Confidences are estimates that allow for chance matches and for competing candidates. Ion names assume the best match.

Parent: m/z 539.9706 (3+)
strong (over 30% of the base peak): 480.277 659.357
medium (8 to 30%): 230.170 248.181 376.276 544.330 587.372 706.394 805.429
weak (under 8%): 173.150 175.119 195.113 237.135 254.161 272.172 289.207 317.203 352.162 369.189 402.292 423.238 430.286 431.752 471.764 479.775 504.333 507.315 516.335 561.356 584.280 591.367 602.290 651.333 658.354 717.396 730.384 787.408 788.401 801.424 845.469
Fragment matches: 376.276 y1, 504.333 y2, 591.367 y3, 706.394 y4, 431.752 y5^2, 480.277 y6^2, 317.203 b1, 430.286 b2, 544.330 b3, 659.357 b4, 845.469 y5-NH3, 423.238 y5-NH3^2, 471.764 y6-NH3^2, 289.207 a1, 402.292 a2, 516.335 a3, 254.161 PR internal, 369.189 DPR internal, 584.280 PRDSQ internal, 230.170 tag ion
Proposed sequence: (tmt)-SLNDPRDSQK(tmt)
Certainty: very strong
Modifications: a TMT 6/10/11-plex tag on the N-terminus and a TMT 6/10/11-plex tag on K10 | Explained intensity: 77% | Cleavages seen: 9 of 9 | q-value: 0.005 | Species: Homo sapiens | Observed mass: 1616.890 Da

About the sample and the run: The sample analysed here came from Homo sapiens. The peptides result from digestion with trypsin. Data were collected with HCD fragmentation on Q Exactive.